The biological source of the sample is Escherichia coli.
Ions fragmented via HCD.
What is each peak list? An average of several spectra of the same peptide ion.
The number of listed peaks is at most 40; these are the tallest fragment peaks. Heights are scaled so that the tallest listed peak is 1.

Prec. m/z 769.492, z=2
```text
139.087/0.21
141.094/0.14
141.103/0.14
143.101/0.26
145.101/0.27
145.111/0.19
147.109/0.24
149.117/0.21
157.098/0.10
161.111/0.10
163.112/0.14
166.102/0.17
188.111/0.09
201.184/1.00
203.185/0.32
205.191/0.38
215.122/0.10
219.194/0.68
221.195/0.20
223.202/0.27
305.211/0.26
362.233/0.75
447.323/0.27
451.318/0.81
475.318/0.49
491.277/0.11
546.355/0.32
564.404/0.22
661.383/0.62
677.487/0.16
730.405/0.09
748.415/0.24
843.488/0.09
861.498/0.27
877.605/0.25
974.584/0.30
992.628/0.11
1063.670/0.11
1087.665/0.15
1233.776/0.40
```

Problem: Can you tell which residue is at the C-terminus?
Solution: K, that is, lysine.

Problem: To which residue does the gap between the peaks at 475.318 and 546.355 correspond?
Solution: Observed 71.037, residue mass 71.037, matched to alanine (A).

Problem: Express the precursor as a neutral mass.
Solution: Neutral mass: 1536.969 Da; formula: (m/z − 1.00728) × 2.

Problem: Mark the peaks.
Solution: intact tag at 305.211 | b1 at 362.233 | a2 at 447.323 | y1 at 451.318 | b2 at 475.318 | b3 at 546.355 | y2 at 564.404 | b4 at 661.383 | y3 at 677.487 | b5-H2O at 730.405 | b5 at 748.415 | b6-H2O at 843.488 | b6 at 861.498 | y5 at 877.605 | b7 at 974.584 | y6 at 992.628 | y7 at 1063.670 | b8 at 1087.665

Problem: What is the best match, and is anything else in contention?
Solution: [iTRAQ8plex]-GIAN[Deamidated]SILIK[iTRAQ8plex] 99%